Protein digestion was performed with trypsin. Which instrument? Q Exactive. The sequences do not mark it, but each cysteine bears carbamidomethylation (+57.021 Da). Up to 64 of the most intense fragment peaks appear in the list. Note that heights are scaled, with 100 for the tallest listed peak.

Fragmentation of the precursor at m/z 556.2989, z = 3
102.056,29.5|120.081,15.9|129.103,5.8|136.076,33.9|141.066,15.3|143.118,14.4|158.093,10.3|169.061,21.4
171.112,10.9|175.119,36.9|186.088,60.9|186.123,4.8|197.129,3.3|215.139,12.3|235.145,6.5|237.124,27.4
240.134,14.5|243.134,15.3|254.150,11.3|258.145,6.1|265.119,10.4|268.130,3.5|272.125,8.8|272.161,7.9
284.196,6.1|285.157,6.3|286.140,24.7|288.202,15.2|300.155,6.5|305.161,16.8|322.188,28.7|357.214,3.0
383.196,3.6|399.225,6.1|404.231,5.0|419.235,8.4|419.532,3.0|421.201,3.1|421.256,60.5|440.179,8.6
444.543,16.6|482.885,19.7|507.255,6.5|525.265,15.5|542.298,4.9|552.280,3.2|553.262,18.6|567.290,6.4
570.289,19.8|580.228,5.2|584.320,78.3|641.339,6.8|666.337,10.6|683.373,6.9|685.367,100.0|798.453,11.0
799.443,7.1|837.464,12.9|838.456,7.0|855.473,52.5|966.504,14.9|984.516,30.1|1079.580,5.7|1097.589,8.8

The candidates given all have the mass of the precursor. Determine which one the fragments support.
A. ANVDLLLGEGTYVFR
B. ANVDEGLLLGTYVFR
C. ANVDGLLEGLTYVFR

Answer C: ANVDGLLEGLTYVFR. How many b and y ions does each candidate match? 7 for A, 8 for B and 12 for C.

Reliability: confident, 99%
Ions assigned: y1 = 175.119, y2 = 322.188, y3 = 421.256, y4 = 584.320, y5 = 685.367, y6 = 798.453, y7 = 855.473, y8 = 984.516, b2 = 186.088, b3 = 285.157, b6 = 570.289, b7 = 683.373, y2-17 = 305.161, y3-17 = 404.231, y4-17 = 567.290, y7-18 = 837.464, y7-18^2+ = 419.235, y8-18 = 966.504, y9-18 = 1079.580, b2-17 = 169.061, b3-17 = 268.130, b5-17 = 440.179, b6-18 = 552.280, b6-17 = 553.262, a2 = 158.093, int(GL-28) = 143.118, int(GL) = 171.112, int(LT-18) = 197.129, int(LT) = 215.139, int(TY-28) = 237.124, int(LE) = 243.134, int(GLT-18) = 254.150, int(TY) = 265.119, int(VDG) = 272.125, int(GLT) = 272.161, int(GLL) = 284.196, int(DGL) = 286.140, int(LEG) = 300.155, int(DGLL) = 399.225, imm. E = 102.056, imm. F = 120.081, imm. Y = 136.076